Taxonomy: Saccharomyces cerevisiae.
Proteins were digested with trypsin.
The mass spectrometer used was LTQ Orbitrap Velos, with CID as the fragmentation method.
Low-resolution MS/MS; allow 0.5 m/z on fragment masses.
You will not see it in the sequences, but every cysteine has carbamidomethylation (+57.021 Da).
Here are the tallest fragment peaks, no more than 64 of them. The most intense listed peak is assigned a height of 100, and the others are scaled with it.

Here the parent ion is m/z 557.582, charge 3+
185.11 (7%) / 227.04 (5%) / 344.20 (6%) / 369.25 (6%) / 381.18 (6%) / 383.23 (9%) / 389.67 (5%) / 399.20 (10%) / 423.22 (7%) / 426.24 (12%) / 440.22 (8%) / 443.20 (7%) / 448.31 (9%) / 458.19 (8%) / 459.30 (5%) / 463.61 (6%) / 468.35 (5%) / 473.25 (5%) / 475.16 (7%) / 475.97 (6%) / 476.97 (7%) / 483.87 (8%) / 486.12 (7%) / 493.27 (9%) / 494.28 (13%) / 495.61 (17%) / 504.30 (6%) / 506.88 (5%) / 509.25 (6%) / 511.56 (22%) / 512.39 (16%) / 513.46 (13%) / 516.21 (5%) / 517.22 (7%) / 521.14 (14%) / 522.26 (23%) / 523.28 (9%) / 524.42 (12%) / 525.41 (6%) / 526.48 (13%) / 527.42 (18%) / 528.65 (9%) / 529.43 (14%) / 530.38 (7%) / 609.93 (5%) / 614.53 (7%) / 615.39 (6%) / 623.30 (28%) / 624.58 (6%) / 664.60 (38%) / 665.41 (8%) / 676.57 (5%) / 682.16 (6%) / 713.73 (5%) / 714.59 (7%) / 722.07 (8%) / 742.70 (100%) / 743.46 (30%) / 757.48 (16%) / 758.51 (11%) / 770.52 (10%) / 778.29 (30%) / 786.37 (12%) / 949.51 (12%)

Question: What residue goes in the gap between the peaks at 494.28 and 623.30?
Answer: Gap of 129.02 observed, consistent with residue mass 129.04 for glutamate (E).

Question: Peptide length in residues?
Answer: A total of 14 residues.

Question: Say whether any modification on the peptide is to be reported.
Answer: Reportable modification: yes; oxidation on M13.

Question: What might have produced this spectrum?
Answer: LDDEANQYVEATM[+15.9949]R
How sure: 0.99
Other contenders: none in contention

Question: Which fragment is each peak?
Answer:
  344.20 b3
  423.22 y3
  443.20 y7(2+)
  473.25 b4
  494.28 y4
  623.30 y5
  664.60 y11(2+)
  722.07 y12(2+)
  770.52 y13-18(2+)
  786.37 b7
  949.51 b8

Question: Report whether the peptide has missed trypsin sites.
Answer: No, none.

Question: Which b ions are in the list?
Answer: b3, b4, b7 and b8.